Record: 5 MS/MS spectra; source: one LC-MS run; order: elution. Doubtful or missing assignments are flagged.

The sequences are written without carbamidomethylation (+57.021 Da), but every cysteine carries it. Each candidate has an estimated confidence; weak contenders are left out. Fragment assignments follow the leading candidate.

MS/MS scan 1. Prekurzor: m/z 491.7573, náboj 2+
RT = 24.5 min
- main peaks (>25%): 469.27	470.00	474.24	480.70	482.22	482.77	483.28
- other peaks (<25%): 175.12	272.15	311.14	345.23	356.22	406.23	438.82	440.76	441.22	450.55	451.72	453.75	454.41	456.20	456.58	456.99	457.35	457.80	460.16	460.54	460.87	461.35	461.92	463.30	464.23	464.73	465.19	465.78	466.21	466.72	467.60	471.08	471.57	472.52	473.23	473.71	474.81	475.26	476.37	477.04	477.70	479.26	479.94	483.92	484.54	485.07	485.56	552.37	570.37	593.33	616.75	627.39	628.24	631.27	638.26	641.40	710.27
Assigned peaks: y_1 = 175.12; y_3 = 345.23; b_5-NH3 = 465.19; b_5 = 482.22; parent-H2O 2+ = 482.77; y_5-H2O = 570.37; b_6 = 638.26
Ranked matches: {"(pyro)-QGPESRLGR": 0.80}
Neutral mass: 981.500 Da

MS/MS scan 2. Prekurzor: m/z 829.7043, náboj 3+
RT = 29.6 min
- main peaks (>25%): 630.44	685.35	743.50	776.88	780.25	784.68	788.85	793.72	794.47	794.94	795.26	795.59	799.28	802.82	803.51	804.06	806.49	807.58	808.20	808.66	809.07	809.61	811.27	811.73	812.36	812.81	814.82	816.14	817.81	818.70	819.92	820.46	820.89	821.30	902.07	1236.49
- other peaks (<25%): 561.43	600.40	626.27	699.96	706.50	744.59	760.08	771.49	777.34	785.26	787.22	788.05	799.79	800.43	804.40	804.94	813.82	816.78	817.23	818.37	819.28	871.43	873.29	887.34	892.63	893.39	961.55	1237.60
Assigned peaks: b_10 2+ = 626.27; y_5 = 630.44; b_11 2+ = 706.50; y_6 = 743.50; y_6 isotope = 744.59; y_13 2+ = 788.85; b_13 2+ = 799.28; y_14 2+ = 817.81; y_8 = 961.55; y_10 = 1236.49; y_10 isotope = 1237.60
Ranked matches: {"FRECNM(ox)GNLICDAM(ox)INNNLR": 0.90}
Calculated mass: 2486.0923 Da
Mass error: -0.5 ppm
Neutral mass: 2486.091 Da

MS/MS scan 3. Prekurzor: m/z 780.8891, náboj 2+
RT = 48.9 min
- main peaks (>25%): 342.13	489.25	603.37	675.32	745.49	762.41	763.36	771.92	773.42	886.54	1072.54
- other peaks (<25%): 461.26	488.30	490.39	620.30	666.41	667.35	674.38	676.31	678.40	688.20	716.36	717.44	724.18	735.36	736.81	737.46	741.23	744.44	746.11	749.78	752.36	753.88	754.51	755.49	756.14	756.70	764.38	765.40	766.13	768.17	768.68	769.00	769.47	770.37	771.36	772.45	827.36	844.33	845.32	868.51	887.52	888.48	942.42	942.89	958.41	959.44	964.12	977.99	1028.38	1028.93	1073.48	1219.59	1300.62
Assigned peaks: no ion series assigned
Ranked matches: not identified
Neutral mass: 1559.764 Da

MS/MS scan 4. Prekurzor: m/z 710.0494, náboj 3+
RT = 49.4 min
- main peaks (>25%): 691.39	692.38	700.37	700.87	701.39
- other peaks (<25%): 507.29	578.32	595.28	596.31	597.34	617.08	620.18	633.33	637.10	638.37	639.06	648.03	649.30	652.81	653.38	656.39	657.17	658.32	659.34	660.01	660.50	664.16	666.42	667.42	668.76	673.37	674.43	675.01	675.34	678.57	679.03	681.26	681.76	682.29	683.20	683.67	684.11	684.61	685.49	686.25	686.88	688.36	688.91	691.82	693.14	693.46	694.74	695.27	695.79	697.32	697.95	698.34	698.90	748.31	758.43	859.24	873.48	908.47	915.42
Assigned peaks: y_4 = 507.29; y_5 = 578.32; y_6 = 691.39; y_7 = 748.31; b_7 = 758.43; b_8 = 873.48
Ranked matches: {"ADIVFLVDGSYSIGIANFVK": 0.90}
Calculated mass: 2127.1252 Da
Mass error: +0.5 ppm
Neutral mass: 2127.126 Da

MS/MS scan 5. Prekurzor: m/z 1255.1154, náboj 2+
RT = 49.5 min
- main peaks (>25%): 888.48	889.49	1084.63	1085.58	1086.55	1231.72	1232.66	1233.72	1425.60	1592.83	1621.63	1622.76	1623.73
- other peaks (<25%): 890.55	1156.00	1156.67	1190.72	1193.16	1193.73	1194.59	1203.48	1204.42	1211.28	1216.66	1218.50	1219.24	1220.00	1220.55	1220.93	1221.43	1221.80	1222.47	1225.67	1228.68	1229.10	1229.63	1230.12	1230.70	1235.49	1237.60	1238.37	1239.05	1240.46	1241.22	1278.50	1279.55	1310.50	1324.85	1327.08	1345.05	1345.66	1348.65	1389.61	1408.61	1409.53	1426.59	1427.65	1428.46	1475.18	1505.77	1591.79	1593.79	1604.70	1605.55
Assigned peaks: y_7 = 888.48; y_9 = 1084.63; y_10 = 1231.72; b_12 = 1278.50; b_12 isotope = 1279.55; b_13-NH3 = 1408.61; b_13-NH3 isotope = 1409.53; b_13 = 1425.60; b_13 isotope = 1426.59; y_13 = 1591.79; b_15-NH3 = 1604.70; b_15-NH3 isotope = 1605.55; b_15 = 1621.63
Ranked matches: {"AQGQDGDFVSCIFPVPQLFDLR": 0.90}
Calculated mass: 2508.2107 Da
Mass error: +2.2 ppm
Neutral mass: 2508.216 Da

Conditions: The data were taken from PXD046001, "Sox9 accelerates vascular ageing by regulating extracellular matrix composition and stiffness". The sample comes from Homo sapiens. Sample details: strain: primary aortic vascular smooth muscle cells; material: decellularized extracellular matrix; genotype: control; treatment: EGFP control adenovirus; cell state: young (early passage). Proteolysis: trypsin. Recorded on Orbitrap Fusion Lumos. Fragment m/z values are accurate only to about 0.5.